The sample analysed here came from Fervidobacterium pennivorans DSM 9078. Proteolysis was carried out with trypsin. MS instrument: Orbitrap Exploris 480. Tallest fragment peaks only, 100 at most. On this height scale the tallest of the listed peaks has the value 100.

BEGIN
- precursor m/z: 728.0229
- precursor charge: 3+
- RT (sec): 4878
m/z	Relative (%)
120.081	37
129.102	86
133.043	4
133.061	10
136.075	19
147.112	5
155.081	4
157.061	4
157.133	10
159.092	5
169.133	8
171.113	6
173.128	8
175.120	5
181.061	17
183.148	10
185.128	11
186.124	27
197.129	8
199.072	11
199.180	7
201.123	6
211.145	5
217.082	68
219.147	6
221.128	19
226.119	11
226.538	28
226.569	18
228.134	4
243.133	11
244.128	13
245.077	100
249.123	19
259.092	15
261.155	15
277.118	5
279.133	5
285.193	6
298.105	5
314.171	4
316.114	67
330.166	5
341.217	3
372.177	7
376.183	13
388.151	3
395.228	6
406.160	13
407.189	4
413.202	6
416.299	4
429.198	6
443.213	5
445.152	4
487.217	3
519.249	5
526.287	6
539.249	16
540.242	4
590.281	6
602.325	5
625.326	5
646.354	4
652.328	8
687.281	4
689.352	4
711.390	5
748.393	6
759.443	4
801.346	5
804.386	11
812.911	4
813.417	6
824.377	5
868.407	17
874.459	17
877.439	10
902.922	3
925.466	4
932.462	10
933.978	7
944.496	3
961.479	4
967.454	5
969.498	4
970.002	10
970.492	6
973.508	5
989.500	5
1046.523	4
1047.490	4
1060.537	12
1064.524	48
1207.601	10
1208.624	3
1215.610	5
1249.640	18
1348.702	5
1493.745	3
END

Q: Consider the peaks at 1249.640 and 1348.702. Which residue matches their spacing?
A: For a gap of 99.062, the match is valine (V), with residue mass 99.068.

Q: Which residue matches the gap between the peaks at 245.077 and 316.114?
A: The residue matching the gap of 71.037 is alanine (A), residue mass 71.037.

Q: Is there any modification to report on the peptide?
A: Nope.

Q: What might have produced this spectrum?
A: DEALEEFVGKPVSEIYDKN, 99%

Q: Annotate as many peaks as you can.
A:
120.08 → imm. F
133.06 → y1
136.08 → imm. Y
157.13 → internal AL-CO
169.13 → internal PV-CO
185.13 → internal AL
186.12 → internal GK
197.13 → internal PV
217.08 → a2
243.13 → internal LE
244.13 → y2-NH3
245.08 → b2
249.12 → internal EF-CO
259.09 → internal EE
261.16 → y2
277.12 → internal EF
285.19 → internal VGK
298.11 → b3-H2O
314.17 → internal EAL
316.11 → b3
330.17 → internal SEI
372.18 → internal LEE
376.18 → y3
388.15 → internal EEF-H2O
406.16 → internal EEF
413.20 → internal PVSE
429.20 → b4
443.21 → internal EALE
526.29 → internal PVSEI
539.25 → y4
625.33 → y11++
652.33 → y5
687.28 → b6
689.35 → internal PVSEIY
748.39 → y13++
812.91 → y14++
813.42 → b15-H2O++
868.41 → y7
877.44 → y15++
925.47 → y16-NH3++
933.98 → y16++
969.50 → y17++
1046.52 → y9-H2O
1047.49 → y9-NH3
1064.52 → y9
1249.64 → y11
1348.70 → y12

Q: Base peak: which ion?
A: What appears at m/z 245.077 is b2, namely the first 2 residues (DE), charge 1+.

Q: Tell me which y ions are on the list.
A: y1, y2, y3, y4, y5, y7, y9, y11, y12, y13, y14, y15, y16 and y17.